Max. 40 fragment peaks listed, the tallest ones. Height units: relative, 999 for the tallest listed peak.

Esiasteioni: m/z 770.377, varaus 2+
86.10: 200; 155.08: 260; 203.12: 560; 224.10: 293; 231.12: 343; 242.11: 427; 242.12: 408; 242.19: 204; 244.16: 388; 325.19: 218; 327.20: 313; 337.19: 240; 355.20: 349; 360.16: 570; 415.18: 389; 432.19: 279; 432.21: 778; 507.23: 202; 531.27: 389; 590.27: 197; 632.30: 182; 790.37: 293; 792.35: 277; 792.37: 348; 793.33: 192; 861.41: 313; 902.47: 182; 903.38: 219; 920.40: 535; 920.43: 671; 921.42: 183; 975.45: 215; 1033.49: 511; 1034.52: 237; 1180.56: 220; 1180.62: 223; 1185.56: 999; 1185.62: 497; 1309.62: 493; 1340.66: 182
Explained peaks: 244.16 (y2 +PK) | 590.27 (y4 +C[+57.0215]W) | 790.37 (y6 +EA) | 861.41 (y7 +A) | 975.45 (y8 +N) | 1185.56 (y10 +PL) | 155.08 (b2 +PG) | 242.12 (b3 +S) | 355.20 (b4 +L) | 224.10 (b3-18) | 337.19 (b4-18) | 325.19 (internal PLN) | 86.10 (immonium L/I)
Candidate: PGSLPLNAEAC[+57.0215]WPK
Estimated confidence: probable, 90%
PTMs: carbamidomethylation on C11 | Chemical formula: C69H106N18O20S | Calculated monoisotopic mass: 1538.7551 Da | Matched intensity: 31% | Source protein: Hydroxymethylglutaryl-CoA synthase, cytoplasmic (HMGCS1, Q01581) | Stretches of unproven order: P1-G2, P5-L6, E9-A10, C11-W12, P13-K14

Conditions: This one is from Homo sapiens. Experimental condition: material: induced pluripotent stem cells; strain: 32R1-P32. The digesting enzyme was trypsin. Measured on TripleTOF 5600.